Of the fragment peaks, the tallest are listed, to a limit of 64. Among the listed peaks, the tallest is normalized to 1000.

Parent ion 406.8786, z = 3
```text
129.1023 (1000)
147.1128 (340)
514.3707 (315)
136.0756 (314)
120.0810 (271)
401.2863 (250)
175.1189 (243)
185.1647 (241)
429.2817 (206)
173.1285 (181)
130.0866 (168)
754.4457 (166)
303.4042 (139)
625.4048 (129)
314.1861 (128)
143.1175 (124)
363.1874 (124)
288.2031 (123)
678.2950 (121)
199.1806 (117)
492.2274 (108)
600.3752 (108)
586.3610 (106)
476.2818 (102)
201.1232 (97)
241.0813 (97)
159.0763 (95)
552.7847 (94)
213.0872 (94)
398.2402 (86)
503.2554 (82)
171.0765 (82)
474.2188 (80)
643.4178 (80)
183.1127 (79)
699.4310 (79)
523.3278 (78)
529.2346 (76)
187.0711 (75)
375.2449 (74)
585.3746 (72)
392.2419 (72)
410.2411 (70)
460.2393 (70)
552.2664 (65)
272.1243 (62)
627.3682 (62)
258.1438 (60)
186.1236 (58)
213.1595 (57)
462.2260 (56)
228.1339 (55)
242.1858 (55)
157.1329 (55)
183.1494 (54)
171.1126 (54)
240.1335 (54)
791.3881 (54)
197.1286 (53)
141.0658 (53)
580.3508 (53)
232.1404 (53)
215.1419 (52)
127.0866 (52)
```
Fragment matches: 129.1023 y1-H2O, 147.1128 y1, 130.0866 y1-NH3, 363.1874 y3, 678.2950 y6, 492.2274 y4, 159.0763 a2, 474.2188 y4-H2O, 523.3278 b5-H2O, 187.0711 b2, 410.2411 b4-H2O, 460.2393 y8++, 258.1438 y2-H2O, 580.3508 b6-H2O
Best hit: EGLKIGEESEK (prob. 99%)
Modified residues: none
Theoretical neutral mass: 1217.6139 Da
Cleavages seen: 6 of 10
Observed mass: 1217.614 Da

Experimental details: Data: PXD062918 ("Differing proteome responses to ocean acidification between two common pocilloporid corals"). The specimen is from Stylophora pistillata. Sample conditions: material: whole body tissue; treatment: seawater pCO2 ~480 ppm (control); time: 62 days; medium: seawater at 28 C; method: Q Exactive HF, label-free. The sample was digested using trypsin. Fragmentation type: HCD.